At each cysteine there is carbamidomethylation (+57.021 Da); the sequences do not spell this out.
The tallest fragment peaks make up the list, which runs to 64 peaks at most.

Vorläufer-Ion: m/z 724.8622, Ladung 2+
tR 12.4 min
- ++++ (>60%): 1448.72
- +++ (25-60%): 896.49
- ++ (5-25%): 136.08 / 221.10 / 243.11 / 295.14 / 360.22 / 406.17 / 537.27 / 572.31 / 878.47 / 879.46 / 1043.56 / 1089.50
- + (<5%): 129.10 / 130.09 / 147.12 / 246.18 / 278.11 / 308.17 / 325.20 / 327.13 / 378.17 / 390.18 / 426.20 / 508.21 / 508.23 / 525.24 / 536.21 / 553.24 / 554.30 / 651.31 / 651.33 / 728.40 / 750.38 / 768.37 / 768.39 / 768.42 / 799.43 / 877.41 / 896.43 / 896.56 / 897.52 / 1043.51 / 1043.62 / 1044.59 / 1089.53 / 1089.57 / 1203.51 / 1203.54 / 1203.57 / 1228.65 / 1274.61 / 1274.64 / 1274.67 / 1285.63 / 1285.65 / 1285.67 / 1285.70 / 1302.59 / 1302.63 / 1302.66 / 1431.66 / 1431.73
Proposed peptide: YGGQFPARPDNVK
Reliability: 0.99
Modified residues: none
Elemental formula: C65H97N19O19
Precursor error: -7.6 ppm
Intensity explained: 78%
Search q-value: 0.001
Identified fragments: y1-H2O 129.10; y1-NH3 130.09; imm Y 136.08; y1 147.12; b2 221.10; int(GGQ) 243.11; y2 246.18; b3 278.11; int(PAR) 325.20; int(PDN) 327.13; y3 360.22; a4 378.17; int(GGQF) 390.18; b4 406.17; int(PDNV) 426.20; a5 525.24; b5-NH3 536.21; int(PARPD) 537.27; b5 553.24; y5-H2O 554.30; y5 572.31; y6 728.40; y7 799.43; b8 877.41; y8-H2O 878.47; y8-NH3 879.46; y8 896.49; y9 1043.56; b10 1089.50; b11 1203.57; y11 1228.65; a12 1274.64; b12-NH3 1285.63; y12 1285.67; b12 1302.63; precursor 1448.72

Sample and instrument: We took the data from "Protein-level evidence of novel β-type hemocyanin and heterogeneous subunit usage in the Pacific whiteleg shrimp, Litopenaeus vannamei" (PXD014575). Sample species: Penaeus vannamei. Sample conditions: material: hemolymph. Proteins were digested with trypsin. Instrument = TripleTOF 5600.